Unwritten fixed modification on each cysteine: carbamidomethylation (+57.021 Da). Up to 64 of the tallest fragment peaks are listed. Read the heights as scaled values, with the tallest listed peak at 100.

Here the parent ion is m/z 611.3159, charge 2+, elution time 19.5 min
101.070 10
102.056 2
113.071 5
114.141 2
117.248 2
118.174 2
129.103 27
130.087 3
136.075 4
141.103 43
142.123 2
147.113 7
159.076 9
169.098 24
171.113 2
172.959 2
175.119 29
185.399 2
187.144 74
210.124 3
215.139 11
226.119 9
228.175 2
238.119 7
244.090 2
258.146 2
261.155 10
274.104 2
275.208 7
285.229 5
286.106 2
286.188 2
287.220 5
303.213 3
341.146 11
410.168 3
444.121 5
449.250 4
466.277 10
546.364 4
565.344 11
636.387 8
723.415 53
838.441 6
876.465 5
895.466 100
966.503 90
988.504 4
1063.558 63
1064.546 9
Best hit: GTPAGDSAVYKR (99%)
Mods: none | Intensity explained: 70% | Cleavages seen: 10 of 11 | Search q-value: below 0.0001 | Observed mass: 1220.617 Da | Stretches of unproven order: G1-T2
Assignments: 175.119 = y1; 303.213 = y2; 466.277 = y3; 565.344 = y4; 636.387 = y5; 723.415 = y6; 838.441 = y7; 895.466 = y8; 966.503 = y9; 1063.558 = y10; 159.076 = b2; 286.188 = y2-17; 449.250 = y3-17; 238.119 = b3-18; 141.103 = int(PA-28); 169.098 = int(PA); 171.113 = int(AV); 226.119 = int(PAG); 258.146 = int(SAV); 274.104 = int(DSA); 341.146 = int(PAGD); 136.075 = immonium Y

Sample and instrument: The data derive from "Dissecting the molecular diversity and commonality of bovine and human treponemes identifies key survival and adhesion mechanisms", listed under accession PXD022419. The sample: material: cell pellet. Cleavage enzyme: trypsin. Recorded on Q Exactive.